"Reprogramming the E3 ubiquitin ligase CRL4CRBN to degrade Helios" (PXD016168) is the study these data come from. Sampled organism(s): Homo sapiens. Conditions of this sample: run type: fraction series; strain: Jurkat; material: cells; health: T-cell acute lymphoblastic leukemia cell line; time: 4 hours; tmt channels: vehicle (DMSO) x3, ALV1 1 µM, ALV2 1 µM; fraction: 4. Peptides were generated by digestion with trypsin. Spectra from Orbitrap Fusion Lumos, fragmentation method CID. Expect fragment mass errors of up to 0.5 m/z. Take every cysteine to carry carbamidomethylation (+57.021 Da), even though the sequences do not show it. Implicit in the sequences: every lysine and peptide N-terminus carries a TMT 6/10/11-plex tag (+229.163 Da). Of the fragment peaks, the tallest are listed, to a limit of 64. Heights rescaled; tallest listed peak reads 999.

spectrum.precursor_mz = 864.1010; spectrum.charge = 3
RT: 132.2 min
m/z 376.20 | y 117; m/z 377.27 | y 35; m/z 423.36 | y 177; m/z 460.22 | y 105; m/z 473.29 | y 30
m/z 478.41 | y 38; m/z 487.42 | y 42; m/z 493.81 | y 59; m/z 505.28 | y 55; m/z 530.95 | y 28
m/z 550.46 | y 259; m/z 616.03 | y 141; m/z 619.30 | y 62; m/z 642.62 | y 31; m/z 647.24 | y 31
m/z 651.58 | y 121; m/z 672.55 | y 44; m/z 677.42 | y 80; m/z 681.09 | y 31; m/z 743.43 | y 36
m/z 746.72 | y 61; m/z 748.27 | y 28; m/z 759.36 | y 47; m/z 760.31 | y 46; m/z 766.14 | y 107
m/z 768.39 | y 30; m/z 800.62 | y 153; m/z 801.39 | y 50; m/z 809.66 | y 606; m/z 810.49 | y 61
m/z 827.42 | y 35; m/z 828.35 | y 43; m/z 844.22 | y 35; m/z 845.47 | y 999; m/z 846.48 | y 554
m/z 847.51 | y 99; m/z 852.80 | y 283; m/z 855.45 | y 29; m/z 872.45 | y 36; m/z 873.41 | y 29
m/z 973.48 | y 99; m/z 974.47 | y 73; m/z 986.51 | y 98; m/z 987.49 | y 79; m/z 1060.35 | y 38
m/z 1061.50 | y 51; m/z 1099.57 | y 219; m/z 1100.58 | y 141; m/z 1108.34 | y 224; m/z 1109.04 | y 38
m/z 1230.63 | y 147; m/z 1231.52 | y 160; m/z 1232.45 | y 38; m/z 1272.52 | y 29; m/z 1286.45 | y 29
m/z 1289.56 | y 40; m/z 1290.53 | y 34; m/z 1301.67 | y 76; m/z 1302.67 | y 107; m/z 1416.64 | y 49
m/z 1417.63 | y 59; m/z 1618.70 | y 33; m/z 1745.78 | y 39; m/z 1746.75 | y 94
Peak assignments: 376.20: y1 | 505.28: y2 | 619.30: y3 | 748.27: y4 | 845.47: y5 | 423.36: y5^2 | 973.48: y6 | 530.95: y7^2 | 1289.56: y9 | 681.09: y10^2 | 460.22: b2 | 759.36: b5 | 872.45: b6 | 986.51: b7 | 1099.57: b8 | 550.46: b8^2 | 1230.63: b9 | 616.03: b9^2 | 1301.67: b10 | 651.58: b10^2 | 1416.64: b11 | 766.14: b12^2 | 809.66: b13^2 | 1745.78: b14 | 1108.34: b18^2 | 827.42: y5-H2O | 828.35: y5-NH3 | 800.62: b13-H2O^2 | 377.27: y1 isotope | 846.48: y5 isotope | 974.47: y6 isotope | 1100.58: b8 isotope | 1290.53: y9 isotope
Best hit: VMPSDLNLMADNSQPENEK [99%]
Elemental formula: C103[13C]8H182N26[15N]2O38S2
Theoretical neutral mass: 2589.2820 Da
Bond coverage: 15 of 18
Protein match: Forkhead box protein K2 (FOXK2, Q01167)
Precursor neutral mass: 2589.281 Da
Residues the ladder does not order: V1-M2, P3-D5